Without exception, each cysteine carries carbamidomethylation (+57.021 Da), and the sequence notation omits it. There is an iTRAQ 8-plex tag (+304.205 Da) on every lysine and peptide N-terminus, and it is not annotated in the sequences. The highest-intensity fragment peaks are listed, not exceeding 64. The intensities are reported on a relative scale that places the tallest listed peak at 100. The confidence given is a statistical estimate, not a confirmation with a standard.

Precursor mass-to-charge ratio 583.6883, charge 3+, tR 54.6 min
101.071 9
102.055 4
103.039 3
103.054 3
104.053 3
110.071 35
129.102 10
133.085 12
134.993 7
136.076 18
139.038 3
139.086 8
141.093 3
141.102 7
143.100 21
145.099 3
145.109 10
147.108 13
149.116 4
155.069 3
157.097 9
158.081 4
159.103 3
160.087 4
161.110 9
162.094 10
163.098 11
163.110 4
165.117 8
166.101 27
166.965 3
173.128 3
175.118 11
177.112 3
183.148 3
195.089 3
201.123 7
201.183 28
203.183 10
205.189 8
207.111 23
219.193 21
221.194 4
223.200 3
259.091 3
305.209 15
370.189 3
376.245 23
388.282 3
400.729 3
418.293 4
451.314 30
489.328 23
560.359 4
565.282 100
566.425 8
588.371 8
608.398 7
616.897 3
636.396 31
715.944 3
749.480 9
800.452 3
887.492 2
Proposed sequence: ALFIISPDHK
Posterior probability: 0.99
Monoisotopic mass: 1748.0446 Da | Precursor error: -0.9 ppm | Matched intensity: 27% | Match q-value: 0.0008 | Neutral mass: 1748.043 Da
Labelled peaks:
101.071 9 unassigned
102.055 4 unassigned
103.039 3 unassigned
103.054 3 unassigned
104.053 3 unassigned
110.071 35 immonium H
129.102 10 unassigned
133.085 12 unassigned
134.993 7 unassigned
136.076 18 unassigned
139.038 3 unassigned
139.086 8 unassigned
141.093 3 unassigned
141.102 7 unassigned
143.100 21 unassigned
145.099 3 unassigned
145.109 10 unassigned
147.108 13 unassigned
149.116 4 unassigned
155.069 3 unassigned
157.097 9 unassigned
158.081 4 unassigned
159.103 3 unassigned
160.087 4 unassigned
161.110 9 unassigned
162.094 10 unassigned
163.098 11 unassigned
163.110 4 unassigned
165.117 8 unassigned
166.101 27 unassigned
166.965 3 unassigned
173.128 3 unassigned
175.118 11 unassigned
177.112 3 unassigned
183.148 3 unassigned
195.089 3 unassigned
201.123 7 unassigned
201.183 28 unassigned
203.183 10 unassigned
205.189 8 unassigned
207.111 23 unassigned
219.193 21 unassigned
221.194 4 unassigned
223.200 3 unassigned
259.091 3 unassigned
305.209 15 cleaved tag
370.189 3 unassigned
376.245 23 b1
388.282 3 unassigned
400.729 3 y4^2
418.293 4 unassigned
451.314 30 y1
489.328 23 b2
560.359 4 unassigned
565.282 100 unassigned
566.425 8 unassigned
588.371 8 y2
608.398 7 a3
616.897 3 unassigned
636.396 31 b3
715.944 3 unassigned
749.480 9 b4
800.452 3 y4
887.492 2 unassigned

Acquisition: organism=Drosophila melanogaster. Experimental condition: material: male reproductive system (testis, accessory gland, ejaculatory duct, ejaculatory bulb); extract: TiO2 phosphopeptide enrichment; mixed conditions: Wolbachia wMel-infected and uninfected males, 3 replicates each. Digestion enzyme: trypsin. MS2 spectra: HCD, acquired on Q Exactive HF.